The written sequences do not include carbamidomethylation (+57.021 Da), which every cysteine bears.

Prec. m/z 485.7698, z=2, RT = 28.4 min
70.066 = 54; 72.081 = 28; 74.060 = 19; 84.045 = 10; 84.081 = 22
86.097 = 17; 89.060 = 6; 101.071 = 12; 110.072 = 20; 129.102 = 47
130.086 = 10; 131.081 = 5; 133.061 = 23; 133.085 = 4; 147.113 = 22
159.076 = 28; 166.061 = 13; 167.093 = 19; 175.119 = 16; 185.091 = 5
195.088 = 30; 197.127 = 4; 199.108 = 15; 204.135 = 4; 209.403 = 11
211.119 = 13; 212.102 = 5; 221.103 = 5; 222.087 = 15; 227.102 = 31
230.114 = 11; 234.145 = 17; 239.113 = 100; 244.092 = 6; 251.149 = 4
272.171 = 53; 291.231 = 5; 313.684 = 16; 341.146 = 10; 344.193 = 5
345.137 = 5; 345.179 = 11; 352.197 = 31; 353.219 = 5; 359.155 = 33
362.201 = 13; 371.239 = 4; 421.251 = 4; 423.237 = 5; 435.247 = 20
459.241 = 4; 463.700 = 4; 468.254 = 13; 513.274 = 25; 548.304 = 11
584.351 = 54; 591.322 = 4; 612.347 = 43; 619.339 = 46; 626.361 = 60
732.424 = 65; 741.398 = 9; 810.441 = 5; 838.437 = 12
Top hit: THLASVQSK
ID confidence: very high
Modifications: none
Precursor error: +0.7 ppm
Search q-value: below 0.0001
From protein: Two-component system response regulator (RAM_47550, A0A9R0PAD9)
Taxon: Amycolatopsis mediterranei
Residues whose order the peaks leave open: S5-V6
Fragment annotation:
mz,ion
72.08,immonium V
74.06,a1
84.05,immonium Q-17
84.08,immonium K-17
86.10,immonium L/I
101.07,immonium Q
110.07,immonium H
129.10,y1-18
130.09,y1-17
147.11,y1
211.12,a2
221.10,b2-18
234.15,y2
239.11,b2
344.19,y3-18
345.18,y3-17
352.20,b3
362.20,y3
423.24,b4
435.25,y8^2
548.30,y5
591.32,b6-18
619.34,y6
732.42,y7

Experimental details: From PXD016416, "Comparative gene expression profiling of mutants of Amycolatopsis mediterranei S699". Derived from Amycolatopsis mediterranei S699. Sample conditions: material: cells. Protease used: trypsin. Measurements were performed with Q Exactive as the instrument.